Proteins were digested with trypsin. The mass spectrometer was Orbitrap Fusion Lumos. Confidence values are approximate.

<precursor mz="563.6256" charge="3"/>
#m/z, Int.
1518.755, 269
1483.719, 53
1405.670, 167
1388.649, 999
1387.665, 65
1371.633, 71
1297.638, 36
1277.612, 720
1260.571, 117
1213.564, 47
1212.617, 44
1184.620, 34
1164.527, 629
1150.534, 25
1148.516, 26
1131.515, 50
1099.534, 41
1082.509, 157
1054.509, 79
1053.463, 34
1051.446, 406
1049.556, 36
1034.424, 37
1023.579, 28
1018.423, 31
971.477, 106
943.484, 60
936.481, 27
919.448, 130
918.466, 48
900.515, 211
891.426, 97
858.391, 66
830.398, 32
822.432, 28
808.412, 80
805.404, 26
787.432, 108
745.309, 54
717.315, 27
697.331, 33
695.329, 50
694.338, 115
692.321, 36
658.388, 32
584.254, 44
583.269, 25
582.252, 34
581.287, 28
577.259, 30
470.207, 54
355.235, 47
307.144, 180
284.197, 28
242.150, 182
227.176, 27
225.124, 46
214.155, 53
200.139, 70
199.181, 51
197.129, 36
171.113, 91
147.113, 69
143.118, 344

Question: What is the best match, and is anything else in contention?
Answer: GIIQLLC[Carbamidomethyl]H[Carbamidomethyl]LNYC[Carbamidomethyl]K (0.90)

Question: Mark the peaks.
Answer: 147.113 y1 +K; 307.144 y2 +C[Carbamidomethyl]; 470.207 y3 +Y; 584.254 y4 +N; 697.331 y5 +L; 1051.446 y7 +C[Carbamidomethyl]H[Carbamidomethyl]; 1164.527 y8 +L; 1277.612 y9 +L; 1405.670 y10 +Q; 1518.755 y11 +I; 171.113 b2 +GI; 284.197 b3 +I; 1034.424 y7-NH3; 1388.649 y10-NH3; 143.118 a2; 199.181 internal II-CO; 214.155 internal IQ-CO; 227.176 internal II; 242.150 internal IQ; 355.235 internal IIQ; 581.287 internal LLC[Carbamidomethyl]H[Carbamidomethyl]

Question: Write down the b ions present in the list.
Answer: b2 and b3.